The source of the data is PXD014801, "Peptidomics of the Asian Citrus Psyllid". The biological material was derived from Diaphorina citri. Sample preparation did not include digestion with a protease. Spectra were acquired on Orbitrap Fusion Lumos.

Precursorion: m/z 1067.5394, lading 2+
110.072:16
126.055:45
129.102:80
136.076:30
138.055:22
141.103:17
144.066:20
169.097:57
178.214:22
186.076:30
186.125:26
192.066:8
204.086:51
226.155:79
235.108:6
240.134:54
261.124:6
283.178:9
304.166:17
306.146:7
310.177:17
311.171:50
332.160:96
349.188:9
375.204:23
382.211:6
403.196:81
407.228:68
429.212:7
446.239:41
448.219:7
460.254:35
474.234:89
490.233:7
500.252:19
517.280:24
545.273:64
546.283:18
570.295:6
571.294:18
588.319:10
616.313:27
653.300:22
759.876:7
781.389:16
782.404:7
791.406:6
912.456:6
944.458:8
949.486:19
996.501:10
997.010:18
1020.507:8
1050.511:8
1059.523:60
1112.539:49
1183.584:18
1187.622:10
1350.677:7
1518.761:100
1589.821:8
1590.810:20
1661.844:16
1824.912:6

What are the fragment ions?
1518.761 y13+
332.160 internal PAY
474.234 b5+
403.196 internal APAY
407.228 y3+
545.273 b6+
1059.523 y9+
240.134 b3+
311.171 b4+
446.239 a5+
460.254 internal PAYK
136.076 immonium Y
616.313 b7+
517.280 a6+
997.010 y18++ M+1
310.177 y2+
1187.622 y10+
996.501 y18++
588.319 a7+
283.178 a4+
944.458 y8-H2O+
1589.821 y14+
490.233 internal PAYSA
1350.677 y11+
306.146 internal AYA
759.876 y13++
1824.912 b18+
912.456 y16++
570.295 y4+

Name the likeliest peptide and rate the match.
1. AAPAYAAPAYKPAYSAYPKY | 0.99

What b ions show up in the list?
b3, b4, b5, b6, b7 and b18.

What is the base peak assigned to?
The ion at m/z 1518.761 is y13+, corresponding to the last 13 residues (PAYKPAYSAYPKY), charge 1+.